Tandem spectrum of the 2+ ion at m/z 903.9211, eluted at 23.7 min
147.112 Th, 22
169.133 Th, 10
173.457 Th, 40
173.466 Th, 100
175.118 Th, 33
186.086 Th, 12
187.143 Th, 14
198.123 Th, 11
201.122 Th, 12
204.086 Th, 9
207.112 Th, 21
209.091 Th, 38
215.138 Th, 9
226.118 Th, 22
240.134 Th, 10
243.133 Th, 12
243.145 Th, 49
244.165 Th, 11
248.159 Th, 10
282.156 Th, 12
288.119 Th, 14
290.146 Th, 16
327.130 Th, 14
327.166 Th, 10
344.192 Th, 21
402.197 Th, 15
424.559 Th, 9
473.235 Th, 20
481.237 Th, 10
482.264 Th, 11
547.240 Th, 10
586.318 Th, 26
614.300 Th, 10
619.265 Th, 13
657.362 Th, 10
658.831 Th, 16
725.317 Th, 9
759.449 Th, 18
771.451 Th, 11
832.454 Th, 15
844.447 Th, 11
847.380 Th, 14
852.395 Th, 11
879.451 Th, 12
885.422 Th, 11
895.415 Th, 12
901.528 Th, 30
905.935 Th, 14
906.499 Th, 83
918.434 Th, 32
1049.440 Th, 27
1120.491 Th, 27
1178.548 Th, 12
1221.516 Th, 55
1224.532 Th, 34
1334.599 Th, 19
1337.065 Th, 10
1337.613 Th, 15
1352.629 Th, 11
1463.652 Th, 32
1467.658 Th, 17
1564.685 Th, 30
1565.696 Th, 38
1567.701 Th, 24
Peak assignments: 175.12 y(1) +R, 290.15 y(2) +D, 619.27 y(5) +EAE, 847.38 y(7) +ID, 1049.44 y(9) +SD, 1120.49 y(10) +A, 1221.52 y(11) +T, 1334.60 y(12) +I, 1463.65 y(13) +E, 1564.69 y(14) +T, 243.15 b(2) +NK, 344.19 b(3) +T, 473.24 b(4) +E, 586.32 b(5) +I, 226.12 b(2)-NH3, 327.17 b(3)-NH3, 895.42 p-NH3++, 1565.70 y(14) isotope
Best candidate: NKTEITASDIDEAEDR
Confidence: 99%
Precursor mass error: -0.1 ppm
Explained intensity: 35%
Bonds covered: 10 of 15
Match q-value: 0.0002
Precursor neutral mass: 1805.828 Da

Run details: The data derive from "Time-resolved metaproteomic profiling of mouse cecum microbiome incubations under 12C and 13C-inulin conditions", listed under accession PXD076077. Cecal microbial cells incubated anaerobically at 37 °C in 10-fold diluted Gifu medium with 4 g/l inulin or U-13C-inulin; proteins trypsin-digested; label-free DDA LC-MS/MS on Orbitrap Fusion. Digestion was done with trypsin. MS/MS on Orbitrap Fusion, fragmentation by HCD.